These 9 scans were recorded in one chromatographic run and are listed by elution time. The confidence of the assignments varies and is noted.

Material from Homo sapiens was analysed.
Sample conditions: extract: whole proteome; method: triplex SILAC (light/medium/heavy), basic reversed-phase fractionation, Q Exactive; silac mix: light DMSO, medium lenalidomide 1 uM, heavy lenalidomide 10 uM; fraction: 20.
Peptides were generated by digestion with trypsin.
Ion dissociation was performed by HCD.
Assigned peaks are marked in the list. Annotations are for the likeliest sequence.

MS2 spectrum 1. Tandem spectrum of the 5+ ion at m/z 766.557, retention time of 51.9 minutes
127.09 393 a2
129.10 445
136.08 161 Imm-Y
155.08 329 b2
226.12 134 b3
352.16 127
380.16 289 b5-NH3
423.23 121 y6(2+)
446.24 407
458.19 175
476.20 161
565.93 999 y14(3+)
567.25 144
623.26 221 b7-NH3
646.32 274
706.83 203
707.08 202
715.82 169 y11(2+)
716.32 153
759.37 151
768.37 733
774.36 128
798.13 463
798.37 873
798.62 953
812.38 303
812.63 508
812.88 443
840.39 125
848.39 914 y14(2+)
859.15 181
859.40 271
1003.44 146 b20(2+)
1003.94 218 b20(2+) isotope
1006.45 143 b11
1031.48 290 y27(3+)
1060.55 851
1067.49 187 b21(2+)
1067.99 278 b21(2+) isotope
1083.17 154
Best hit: GPAGNWGPPGDYPDRGGPPC[Carbamidomethyl]KPPAPEDEDEAWRQR
Reliability: 60%
Measured neutral mass: 3827.749 Da

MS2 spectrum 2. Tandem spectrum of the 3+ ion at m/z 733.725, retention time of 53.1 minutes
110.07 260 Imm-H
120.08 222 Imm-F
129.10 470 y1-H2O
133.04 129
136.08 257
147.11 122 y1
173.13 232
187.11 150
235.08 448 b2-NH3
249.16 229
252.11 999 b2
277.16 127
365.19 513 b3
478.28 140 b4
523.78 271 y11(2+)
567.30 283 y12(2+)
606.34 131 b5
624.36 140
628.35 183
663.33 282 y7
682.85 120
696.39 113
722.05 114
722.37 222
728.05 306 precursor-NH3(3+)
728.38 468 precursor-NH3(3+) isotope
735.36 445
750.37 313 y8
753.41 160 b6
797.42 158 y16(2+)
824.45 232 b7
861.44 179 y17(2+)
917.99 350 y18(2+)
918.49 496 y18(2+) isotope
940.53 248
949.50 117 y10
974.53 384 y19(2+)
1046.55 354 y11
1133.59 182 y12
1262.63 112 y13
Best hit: NHLLQFALESPAKSPASSSSK
Reliability: 99%
Mods: none
Theoretical neutral mass: 2198.1331 Da
Protein's organism: Homo sapiens
Measured neutral mass: 2198.153 Da

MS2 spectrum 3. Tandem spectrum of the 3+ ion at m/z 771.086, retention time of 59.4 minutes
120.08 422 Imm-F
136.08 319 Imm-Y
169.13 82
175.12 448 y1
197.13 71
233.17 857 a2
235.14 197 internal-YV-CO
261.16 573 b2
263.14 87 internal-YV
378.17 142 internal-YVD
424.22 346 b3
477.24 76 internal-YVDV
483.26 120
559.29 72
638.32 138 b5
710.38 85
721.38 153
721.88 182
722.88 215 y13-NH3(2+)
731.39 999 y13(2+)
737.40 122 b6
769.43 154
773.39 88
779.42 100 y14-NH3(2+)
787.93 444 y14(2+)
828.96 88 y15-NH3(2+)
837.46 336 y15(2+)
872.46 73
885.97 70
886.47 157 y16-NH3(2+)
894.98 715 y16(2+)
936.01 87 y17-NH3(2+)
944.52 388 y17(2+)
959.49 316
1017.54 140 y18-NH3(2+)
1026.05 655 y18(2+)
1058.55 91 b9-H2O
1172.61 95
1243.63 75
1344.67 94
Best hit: FIYVDVLPEEAVGHARPSRR
Reliability: 90%
Mods: none
Theoretical neutral mass: 2310.2233 Da
Protein's organism: Homo sapiens
Measured neutral mass: 2310.236 Da

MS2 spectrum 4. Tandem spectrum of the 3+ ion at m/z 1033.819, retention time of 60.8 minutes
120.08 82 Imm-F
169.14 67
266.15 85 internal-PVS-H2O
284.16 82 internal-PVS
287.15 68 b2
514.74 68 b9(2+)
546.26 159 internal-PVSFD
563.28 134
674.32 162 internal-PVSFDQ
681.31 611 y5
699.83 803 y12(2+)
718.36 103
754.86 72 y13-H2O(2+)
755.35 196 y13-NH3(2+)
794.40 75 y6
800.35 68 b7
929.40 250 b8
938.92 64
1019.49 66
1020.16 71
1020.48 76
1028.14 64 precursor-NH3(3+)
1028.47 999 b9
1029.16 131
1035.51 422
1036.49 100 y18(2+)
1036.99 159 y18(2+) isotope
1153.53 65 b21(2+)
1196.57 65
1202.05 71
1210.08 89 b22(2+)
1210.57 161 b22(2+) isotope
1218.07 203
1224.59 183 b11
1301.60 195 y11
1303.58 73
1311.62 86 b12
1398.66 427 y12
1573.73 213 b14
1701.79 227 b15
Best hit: [Carbamyl]-SRPSEAEEVPVSFDQPPEGSHLPC[Carbamidomethyl]YNK
Reliability: 90%
Mods: carbamylation on the N-terminus and carbamidomethylation on C24
Theoretical neutral mass: 3098.4040 Da
Protein's organism: Homo sapiens
Measured neutral mass: 3098.435 Da

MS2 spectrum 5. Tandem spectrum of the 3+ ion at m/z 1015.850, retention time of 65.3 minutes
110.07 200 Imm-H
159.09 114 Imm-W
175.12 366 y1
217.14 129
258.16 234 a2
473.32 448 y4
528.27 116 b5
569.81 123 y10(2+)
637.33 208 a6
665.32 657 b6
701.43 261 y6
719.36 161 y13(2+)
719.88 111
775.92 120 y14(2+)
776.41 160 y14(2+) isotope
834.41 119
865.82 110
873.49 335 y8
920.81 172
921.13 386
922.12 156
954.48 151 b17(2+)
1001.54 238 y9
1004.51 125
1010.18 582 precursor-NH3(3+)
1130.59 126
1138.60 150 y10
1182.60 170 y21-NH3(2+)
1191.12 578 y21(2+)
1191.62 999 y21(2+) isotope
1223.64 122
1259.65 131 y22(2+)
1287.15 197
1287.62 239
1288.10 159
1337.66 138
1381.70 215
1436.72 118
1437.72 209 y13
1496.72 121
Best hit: WVGGQHPC[Carbamidomethyl]FIIAEIGQNHQGDLDVAKR
Reliability: 90%
Mods: carbamidomethylation on C8
Theoretical neutral mass: 3044.5039 Da
Protein's organism: Homo sapiens
Measured neutral mass: 3044.528 Da

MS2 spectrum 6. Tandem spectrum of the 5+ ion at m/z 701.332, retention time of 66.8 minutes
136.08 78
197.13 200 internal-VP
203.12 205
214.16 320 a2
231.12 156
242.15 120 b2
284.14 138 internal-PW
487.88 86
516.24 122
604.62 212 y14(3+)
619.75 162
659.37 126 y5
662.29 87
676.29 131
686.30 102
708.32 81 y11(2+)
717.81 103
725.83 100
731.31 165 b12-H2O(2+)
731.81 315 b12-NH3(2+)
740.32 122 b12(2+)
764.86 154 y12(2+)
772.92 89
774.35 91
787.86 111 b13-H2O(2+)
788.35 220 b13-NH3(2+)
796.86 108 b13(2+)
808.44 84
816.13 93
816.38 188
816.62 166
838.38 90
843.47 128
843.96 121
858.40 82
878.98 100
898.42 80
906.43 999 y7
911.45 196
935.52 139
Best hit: QLPC[Carbamidomethyl]NHLFHDGC[Carbamidomethyl]IVPWLEQHDSC[Carbamidomethyl]PVC[Carbamidomethyl]RK
Reliability: 90%
Mods: carbamidomethylation on C4, carbamidomethylation on C12, carbamidomethylation on C23 and carbamidomethylation on C26
Theoretical neutral mass: 3501.5951 Da
Protein's organism: Homo sapiens
Measured neutral mass: 3501.624 Da

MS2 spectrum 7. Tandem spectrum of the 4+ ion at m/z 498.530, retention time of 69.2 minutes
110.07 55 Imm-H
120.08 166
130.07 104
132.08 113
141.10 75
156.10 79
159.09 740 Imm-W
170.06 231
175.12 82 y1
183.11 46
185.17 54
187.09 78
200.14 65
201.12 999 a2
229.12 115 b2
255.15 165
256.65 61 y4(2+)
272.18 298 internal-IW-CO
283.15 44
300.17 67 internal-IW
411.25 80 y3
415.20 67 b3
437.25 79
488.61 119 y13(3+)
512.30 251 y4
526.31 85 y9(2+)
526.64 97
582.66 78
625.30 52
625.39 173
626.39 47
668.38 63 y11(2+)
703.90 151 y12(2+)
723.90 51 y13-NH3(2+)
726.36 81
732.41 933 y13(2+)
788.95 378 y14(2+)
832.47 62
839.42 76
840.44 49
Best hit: DIWLGAQRPDTLLTHVR
Reliability: 99%
Mods: none
Theoretical neutral mass: 1990.0748 Da
Protein's organism: Homo sapiens
Measured neutral mass: 1990.091 Da

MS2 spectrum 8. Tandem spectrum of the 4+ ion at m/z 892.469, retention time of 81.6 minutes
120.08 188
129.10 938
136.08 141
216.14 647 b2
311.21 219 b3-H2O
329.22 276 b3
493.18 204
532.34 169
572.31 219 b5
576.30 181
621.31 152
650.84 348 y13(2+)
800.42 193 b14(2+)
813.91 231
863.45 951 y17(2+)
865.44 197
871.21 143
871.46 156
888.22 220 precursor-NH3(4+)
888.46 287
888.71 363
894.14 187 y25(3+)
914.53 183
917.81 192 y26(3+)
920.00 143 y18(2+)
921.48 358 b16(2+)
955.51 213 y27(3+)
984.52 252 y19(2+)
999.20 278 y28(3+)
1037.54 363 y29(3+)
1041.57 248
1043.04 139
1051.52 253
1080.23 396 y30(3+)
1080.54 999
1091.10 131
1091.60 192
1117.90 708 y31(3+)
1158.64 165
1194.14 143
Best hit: SKLQDMLANLRDVDELPSLQPSVGSPSRPSSSR
Reliability: 90%
Mods: none
Theoretical neutral mass: 3565.8159 Da
Protein's organism: Homo sapiens
Measured neutral mass: 3565.847 Da

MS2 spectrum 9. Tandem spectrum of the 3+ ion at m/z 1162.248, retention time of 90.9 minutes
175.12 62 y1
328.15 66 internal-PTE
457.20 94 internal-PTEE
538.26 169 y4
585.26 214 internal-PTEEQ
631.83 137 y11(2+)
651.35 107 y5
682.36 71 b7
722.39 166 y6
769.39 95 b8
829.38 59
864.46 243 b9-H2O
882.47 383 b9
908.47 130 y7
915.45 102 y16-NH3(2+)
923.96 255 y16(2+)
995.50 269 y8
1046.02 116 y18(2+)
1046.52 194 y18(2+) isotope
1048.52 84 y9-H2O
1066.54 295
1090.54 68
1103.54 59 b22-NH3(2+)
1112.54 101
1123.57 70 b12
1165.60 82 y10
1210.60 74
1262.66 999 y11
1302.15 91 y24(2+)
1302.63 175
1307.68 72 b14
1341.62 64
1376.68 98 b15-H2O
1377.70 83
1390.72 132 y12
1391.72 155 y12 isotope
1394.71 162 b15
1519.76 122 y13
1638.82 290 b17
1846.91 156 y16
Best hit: GSSLSIHSLPSGPSSPFPTEEQPVASWALSFER
Reliability: 99%
Mods: none
Theoretical neutral mass: 3483.6947 Da
Protein's organism: Homo sapiens
Measured neutral mass: 3483.722 Da